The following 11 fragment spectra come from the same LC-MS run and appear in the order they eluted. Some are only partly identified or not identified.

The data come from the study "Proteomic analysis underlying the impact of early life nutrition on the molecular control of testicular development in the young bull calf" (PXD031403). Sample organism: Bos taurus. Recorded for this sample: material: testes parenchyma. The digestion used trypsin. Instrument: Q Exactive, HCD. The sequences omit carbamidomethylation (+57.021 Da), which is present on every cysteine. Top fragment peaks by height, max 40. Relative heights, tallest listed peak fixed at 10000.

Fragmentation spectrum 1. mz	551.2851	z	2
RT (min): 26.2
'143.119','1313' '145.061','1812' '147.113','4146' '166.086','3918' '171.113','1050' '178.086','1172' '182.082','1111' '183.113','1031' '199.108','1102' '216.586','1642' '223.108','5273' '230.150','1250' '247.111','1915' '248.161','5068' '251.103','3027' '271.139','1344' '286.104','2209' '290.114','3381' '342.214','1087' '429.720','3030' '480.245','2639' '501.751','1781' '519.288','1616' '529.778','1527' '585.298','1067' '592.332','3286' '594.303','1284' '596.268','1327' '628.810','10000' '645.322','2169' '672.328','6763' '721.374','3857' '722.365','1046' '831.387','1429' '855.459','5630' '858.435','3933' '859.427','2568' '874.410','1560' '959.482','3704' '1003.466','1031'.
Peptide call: VM[Oxidation]SIEHEIK
Confidence: probable, 90%
Explained intensity: 15%
Measured neutral mass: 1100.556 Da
Residues whose order the peaks leave open: S3-I8
Peak identities:
m/z 147.113: y1
m/z 183.113: b2-CH4SO
m/z 247.111: b2
m/z 501.751: y8 2+
m/z 519.288: precursor-CH4SO 2+
m/z 855.459: y7

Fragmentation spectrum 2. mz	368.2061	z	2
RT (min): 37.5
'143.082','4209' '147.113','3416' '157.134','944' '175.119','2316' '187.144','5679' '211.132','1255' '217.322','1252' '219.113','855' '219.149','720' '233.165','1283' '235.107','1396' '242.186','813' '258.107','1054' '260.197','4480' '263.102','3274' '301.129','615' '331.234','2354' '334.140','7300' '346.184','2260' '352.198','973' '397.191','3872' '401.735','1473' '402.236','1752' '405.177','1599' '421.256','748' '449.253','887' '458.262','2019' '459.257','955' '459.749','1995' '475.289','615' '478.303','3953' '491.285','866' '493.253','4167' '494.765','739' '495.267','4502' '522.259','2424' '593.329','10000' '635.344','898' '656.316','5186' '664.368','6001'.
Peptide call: AADFALK
Confidence: secure, 99%
Explained intensity: 45%
Measured neutral mass: 734.398 Da
Residues whose order the peaks leave open: none
Peak identities:
m/z 143.082: b2
m/z 147.113: y1
m/z 242.186: y2-H2O
m/z 258.107: b3
m/z 260.197: y2
m/z 331.234: y3
m/z 334.140: internal-ADF
m/z 405.177: b4
m/z 478.303: y4
m/z 593.329: y5
m/z 664.368: y6

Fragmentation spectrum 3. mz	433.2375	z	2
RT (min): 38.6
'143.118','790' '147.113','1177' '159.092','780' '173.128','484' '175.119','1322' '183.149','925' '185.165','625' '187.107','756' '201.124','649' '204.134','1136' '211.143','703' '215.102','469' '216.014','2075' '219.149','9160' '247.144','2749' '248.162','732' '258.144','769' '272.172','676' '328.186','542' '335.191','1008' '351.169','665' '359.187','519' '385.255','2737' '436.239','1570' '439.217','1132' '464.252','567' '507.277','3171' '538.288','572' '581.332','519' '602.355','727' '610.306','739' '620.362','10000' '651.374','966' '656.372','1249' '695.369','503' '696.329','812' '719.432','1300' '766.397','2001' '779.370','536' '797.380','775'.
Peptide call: VDLVYEK
Confidence: probable, 90%
Explained intensity: 14%
Measured neutral mass: 864.460 Da
Residues whose order the peaks leave open: Y5-E6
Peak identities:
m/z 147.113: y1
m/z 187.107: a2
m/z 215.102: b2
m/z 258.144: y2-H2O
m/z 328.186: b3
m/z 439.217: y3
m/z 538.288: y4
m/z 651.374: y5
m/z 766.397: y6
Probably mixed in: FVIATSTK (2+), giving b2 247.144, y2 248.162, y3 335.191, y4 436.239, y5 507.277, y6 620.362, y7 719.432

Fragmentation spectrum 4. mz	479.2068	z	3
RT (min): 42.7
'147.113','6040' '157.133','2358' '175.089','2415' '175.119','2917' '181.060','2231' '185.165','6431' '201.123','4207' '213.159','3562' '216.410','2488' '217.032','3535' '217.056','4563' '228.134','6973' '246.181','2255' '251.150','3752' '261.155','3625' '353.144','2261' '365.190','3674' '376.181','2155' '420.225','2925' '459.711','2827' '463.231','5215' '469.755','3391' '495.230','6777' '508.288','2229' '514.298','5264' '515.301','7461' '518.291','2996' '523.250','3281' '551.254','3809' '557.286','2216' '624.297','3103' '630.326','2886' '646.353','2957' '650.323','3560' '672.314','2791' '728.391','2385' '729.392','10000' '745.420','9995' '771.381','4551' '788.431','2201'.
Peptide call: EDAMAM[Oxidation]VDHCLK
Confidence: secure, 98%
Explained intensity: 21%
Measured neutral mass: 1434.599 Da
Residues whose order the peaks leave open: E1-M4, C10-L11
Peak identities:
m/z 147.113: y1
m/z 420.225: y3
m/z 459.711: y7 2+
m/z 463.231: y8-CH4SO 2+
m/z 495.230: y8 2+
m/z 557.286: y4
m/z 672.314: y5
m/z 771.381: y6

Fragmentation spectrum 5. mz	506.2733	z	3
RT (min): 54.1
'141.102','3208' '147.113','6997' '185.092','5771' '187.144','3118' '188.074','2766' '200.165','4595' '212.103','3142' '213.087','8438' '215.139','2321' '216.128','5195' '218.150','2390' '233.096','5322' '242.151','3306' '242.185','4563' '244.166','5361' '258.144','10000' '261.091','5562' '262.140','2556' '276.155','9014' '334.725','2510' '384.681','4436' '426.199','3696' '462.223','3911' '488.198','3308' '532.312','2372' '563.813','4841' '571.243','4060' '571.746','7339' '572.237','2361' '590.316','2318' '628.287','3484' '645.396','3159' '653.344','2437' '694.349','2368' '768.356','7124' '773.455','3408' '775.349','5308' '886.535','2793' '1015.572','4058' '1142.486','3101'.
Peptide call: MEGAEINQSLLALK
Confidence: uncertain, 60%
Other contenders: EVLQVDNKKDAEK picked at isotope +1 [outside chance, 15%]
Different peptides fit this precursor.
Measured neutral mass: 1515.798 Da
Peak identities for the leading candidate:
m/z 147.113: y1
m/z 233.096: a2
m/z 242.185: y2-H2O
m/z 261.091: b2
m/z 886.535: y8

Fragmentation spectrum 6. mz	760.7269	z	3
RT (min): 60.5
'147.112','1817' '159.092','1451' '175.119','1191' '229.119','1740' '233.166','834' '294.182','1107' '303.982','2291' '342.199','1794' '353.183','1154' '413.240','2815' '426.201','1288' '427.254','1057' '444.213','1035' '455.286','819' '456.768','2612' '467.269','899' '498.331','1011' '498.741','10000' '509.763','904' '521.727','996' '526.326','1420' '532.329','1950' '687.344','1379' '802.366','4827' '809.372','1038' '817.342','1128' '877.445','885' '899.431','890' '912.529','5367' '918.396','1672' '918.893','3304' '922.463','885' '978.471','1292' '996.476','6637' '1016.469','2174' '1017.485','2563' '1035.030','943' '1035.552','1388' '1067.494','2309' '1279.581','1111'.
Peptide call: NPPTYEDPQAVGVPAVAVDGRK
Confidence: uncertain, 60%
Measured neutral mass: 2279.159 Da
Peak identities:
m/z 147.112: y1
m/z 456.768: y9 2+
m/z 817.342: b7
m/z 912.529: y9
m/z 1035.030: y20 2+

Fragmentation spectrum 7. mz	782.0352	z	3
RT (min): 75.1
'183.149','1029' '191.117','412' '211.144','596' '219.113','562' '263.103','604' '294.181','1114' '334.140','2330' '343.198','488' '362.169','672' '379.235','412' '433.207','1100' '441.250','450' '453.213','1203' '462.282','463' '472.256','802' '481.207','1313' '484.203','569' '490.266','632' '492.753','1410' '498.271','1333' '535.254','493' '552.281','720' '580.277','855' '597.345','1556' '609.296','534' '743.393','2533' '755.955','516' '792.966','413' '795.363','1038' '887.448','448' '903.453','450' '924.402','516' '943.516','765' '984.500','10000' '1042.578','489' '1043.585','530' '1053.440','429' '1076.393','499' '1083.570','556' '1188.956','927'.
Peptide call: ICDEQEQALQEMGLHLSQSK
Confidence: uncertain, 60%
Measured neutral mass: 2343.084 Da
Peak identities: none made
Probably mixed in: AFDFVPPEAVSEQK (2+), giving b2 219.113, b3 334.140, b4 481.207, b5 580.277, y8 887.448, y9 984.500, y10 1083.570

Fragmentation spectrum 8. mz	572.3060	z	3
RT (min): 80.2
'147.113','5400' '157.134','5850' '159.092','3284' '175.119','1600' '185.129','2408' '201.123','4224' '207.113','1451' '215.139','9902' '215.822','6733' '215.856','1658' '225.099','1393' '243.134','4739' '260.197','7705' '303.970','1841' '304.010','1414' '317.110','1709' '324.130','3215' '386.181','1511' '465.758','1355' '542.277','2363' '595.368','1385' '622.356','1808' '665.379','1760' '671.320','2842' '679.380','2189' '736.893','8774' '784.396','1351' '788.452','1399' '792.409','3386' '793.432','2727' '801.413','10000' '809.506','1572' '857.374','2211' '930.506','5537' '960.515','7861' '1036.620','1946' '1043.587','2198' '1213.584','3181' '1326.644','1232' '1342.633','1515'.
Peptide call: IEDNSLLHQYLEIK
Confidence: secure, 99%
Explained intensity: 55%
Measured neutral mass: 1713.896 Da
Residues whose order the peaks leave open: S5-L6, H8-Q9, L11-E12
Peak identities:
m/z 147.113: y1
m/z 201.123: internal-SL
m/z 215.139: a2
m/z 243.134: b2
m/z 260.197: y2
m/z 317.110: internal-DNS
m/z 465.758: y7 2+
m/z 622.356: y10 2+
m/z 665.379: y5
m/z 679.380: y11 2+
m/z 736.893: y12 2+
m/z 792.409: y13-H2O 2+
m/z 801.413: y13 2+
m/z 930.506: y7
m/z 1043.587: y8
m/z 1213.584: b10

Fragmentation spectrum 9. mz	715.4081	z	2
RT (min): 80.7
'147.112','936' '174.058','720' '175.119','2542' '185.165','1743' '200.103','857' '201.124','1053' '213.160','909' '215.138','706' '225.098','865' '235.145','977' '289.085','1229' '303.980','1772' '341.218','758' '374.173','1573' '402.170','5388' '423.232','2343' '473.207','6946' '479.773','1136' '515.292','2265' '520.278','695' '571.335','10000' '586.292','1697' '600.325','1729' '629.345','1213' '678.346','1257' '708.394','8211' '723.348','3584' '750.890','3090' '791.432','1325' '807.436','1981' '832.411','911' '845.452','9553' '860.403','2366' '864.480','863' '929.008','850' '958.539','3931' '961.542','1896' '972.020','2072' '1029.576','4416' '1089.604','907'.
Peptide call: LVQQGLLTADMLK
Confidence: probable, 90%
Explained intensity: 12%
Measured neutral mass: 1428.802 Da
Residues whose order the peaks leave open: L1-V2, G5-L6, T8-L12
Peak identities:
m/z 147.112: y1
m/z 185.165: a2
m/z 213.160: b2
m/z 341.218: b3
m/z 600.325: y11-H2O 2+
m/z 678.346: y6
m/z 791.432: y7
m/z 961.542: y9
m/z 1089.604: y10

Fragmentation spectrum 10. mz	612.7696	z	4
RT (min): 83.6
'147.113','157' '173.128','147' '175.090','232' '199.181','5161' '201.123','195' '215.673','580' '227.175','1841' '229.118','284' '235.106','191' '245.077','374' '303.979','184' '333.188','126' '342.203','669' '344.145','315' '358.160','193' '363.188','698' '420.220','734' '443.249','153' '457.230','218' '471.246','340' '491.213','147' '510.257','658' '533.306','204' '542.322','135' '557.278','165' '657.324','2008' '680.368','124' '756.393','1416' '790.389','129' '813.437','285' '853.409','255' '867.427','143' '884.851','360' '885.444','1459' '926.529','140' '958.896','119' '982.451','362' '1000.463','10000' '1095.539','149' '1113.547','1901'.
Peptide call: AMDFYDPERHDEFDFISGTR
Confidence: probable, 90%
Explained intensity: 6%
Measured neutral mass: 2447.049 Da
Residues whose order the peaks leave open: A1-D6, P7-D14, G18-R20
Peak identities:
m/z 175.090: a2
m/z 333.188: y3
m/z 420.220: y4
m/z 533.306: y5
m/z 680.368: y6
m/z 853.409: y14 2+
m/z 884.851: b14 2+

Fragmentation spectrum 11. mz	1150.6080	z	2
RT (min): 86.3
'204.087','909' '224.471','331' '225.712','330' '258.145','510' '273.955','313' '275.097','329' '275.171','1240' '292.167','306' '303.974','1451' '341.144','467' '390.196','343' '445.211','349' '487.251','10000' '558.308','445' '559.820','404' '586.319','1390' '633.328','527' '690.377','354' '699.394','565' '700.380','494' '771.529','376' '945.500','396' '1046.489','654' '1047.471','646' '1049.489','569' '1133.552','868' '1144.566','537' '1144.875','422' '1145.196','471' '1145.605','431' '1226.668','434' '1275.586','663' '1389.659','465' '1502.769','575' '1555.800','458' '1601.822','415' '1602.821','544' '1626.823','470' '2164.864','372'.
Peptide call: FVSEVLAAQEAQSQLLVPDQK
Confidence: probable, 90%
Explained intensity: 55%
Measured neutral mass: 2299.201 Da
Residues whose order the peaks leave open: F1-Q9, Q12-L15, Q20-K21
Peak identities:
m/z 258.145: y2-NH3
m/z 275.171: y2
m/z 341.144: internal-PDQ
m/z 390.196: y3
m/z 445.211: b4-H2O
m/z 487.251: y4
m/z 586.319: y5
m/z 699.394: y6
m/z 945.500: b9
m/z 1145.605: b11
m/z 1226.668: y11
m/z 1601.822: b15
m/z 1602.821: b15 isotope